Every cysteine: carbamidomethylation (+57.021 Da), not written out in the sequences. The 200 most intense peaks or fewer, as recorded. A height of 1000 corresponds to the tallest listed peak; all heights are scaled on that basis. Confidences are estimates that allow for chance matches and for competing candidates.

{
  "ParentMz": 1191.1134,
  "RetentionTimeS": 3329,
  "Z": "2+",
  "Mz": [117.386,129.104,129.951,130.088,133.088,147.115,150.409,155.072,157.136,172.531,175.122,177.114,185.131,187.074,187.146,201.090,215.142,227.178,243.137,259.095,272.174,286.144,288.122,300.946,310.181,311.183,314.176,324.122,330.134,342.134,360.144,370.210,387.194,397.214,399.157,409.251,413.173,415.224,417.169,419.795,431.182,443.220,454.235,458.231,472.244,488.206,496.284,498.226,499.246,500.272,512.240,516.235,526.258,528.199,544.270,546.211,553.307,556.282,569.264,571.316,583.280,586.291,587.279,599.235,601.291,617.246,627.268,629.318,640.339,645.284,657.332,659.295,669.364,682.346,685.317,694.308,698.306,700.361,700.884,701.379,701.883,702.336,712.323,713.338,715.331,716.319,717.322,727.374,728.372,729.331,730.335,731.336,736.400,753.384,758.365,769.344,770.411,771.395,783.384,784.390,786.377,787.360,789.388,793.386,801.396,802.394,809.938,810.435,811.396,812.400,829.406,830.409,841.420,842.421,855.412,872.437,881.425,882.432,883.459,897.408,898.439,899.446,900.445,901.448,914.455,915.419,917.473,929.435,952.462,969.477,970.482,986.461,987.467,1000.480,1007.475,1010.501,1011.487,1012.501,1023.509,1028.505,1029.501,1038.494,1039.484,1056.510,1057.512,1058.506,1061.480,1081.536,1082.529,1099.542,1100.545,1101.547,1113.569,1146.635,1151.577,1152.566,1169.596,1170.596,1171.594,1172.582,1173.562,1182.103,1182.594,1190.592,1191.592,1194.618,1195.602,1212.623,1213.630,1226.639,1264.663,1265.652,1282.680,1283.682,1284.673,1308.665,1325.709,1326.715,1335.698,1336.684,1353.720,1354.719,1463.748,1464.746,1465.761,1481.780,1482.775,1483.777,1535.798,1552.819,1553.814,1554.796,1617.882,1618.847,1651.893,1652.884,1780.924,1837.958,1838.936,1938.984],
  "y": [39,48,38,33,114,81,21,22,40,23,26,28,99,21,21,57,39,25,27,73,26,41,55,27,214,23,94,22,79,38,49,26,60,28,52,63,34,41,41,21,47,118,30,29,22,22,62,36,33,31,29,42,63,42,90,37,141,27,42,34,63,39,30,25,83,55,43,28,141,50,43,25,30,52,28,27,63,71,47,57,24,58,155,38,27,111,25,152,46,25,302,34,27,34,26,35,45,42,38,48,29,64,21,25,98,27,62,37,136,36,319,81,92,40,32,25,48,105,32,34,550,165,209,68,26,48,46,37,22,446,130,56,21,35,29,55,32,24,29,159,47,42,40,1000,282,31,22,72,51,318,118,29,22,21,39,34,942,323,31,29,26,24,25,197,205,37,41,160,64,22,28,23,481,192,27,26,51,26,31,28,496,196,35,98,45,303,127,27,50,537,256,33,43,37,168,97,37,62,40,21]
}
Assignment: LAEETGEVAQAILSAGNSSGSVYK
Assignment confidence: high
Formula: C101H165N27O39
Theoretical neutral mass: 2380.1758 Da
Precursor mass error: +15.3 ppm
Intensity explained: 75%
Bond coverage: 22 of 23
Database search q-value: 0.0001
Protein match: Uncharacterized protein (BTBSAS_50128, A0A1D2KK11)
Residues: 26-49
Taxon: Brochothrix thermosphacta
Observed mass: 2380.212 Da
Order taken from the database: L1-A2
Annotation:
  147.12 y1
  310.18 y2
  409.25 y3
  496.28 y4
  553.31 y5
  640.34 y6
  727.37 y7
  841.42 y8
  898.44 y9
  969.48 y10
  1056.51 y11
  1169.60 y12
  1282.68 y13
  1353.72 y14
  1481.78 y15
  1552.82 y16
  1651.89 y17
  1780.92 y18
  1837.96 y19
  185.13 b2
  314.18 b3
  443.22 b4
  544.27 b5
  601.29 b6
  730.34 b7
  829.41 b8
  900.45 b9
  1028.51 b10
  1099.54 b11
  1212.62 b12
  1325.71 b13
  129.10 y1-H2O
  130.09 y1-NH3
  1038.49 y11-H2O
  1039.48 y11-NH3
  1151.58 y12-H2O
  1152.57 y12-NH3
  1264.66 y13-H2O
  1335.70 y14-H2O
  1336.68 y14-NH3
  1464.75 y15-NH3
  1535.80 y16-NH3
  526.26 b5-H2O
  583.28 b6-H2O
  712.32 b7-H2O
  811.40 b8-H2O
  882.43 b9-H2O
  1010.50 b10-H2O
  1011.49 b10-NH3
  1081.54 b11-H2O
  1194.62 b12-H2O
  1195.60 b12-NH3
  157.14 a2
  415.22 a4
  702.34 a7
  1182.10 prec-H2O(2+)
  187.07 int(GE)
  201.09 int(AE)
  227.18 int(IL)
  259.10 int(EE)
  286.14 int(GEV)
  288.12 int(ETG)
  330.13 int(AEE)
  342.13 int(EET-H2O)
  360.14 int(EET)
  387.19 int(TGEV)
  417.17 int(EETG)
  431.18 int(AEET)
  311.18 y2 isotope
  728.37 y7 isotope
  731.34 b7 isotope
  812.40 b8-H2O isotope
  830.41 b8 isotope
  842.42 y8 isotope
  899.45 y9 isotope
  901.45 b9 isotope
  970.48 y10 isotope
  1029.50 b10 isotope
  1057.51 y11 isotope
  1058.51 y11 2nd isotope
  1100.55 b11 isotope
  1101.55 b11 2nd isotope
  1170.60 y12 isotope
  1171.59 y12 2nd isotope
  1213.63 b12 isotope
  1283.68 y13 isotope
  1326.72 b13 isotope
  1354.72 y14 isotope
  1465.76 y15-NH3 isotope
  1482.78 y15 isotope
  1483.78 y15 2nd isotope
  1553.81 y16 isotope
  1652.88 y17 isotope

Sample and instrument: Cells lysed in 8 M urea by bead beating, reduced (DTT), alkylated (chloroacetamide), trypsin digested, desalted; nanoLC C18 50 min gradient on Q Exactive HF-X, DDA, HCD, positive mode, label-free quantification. Conditions of this sample: material: bacterial cells; medium: meat simulation medium; time: exponential growth phase. Proteolytic enzyme: trypsin. These are HCD spectra acquired on Q Exactive HF-X.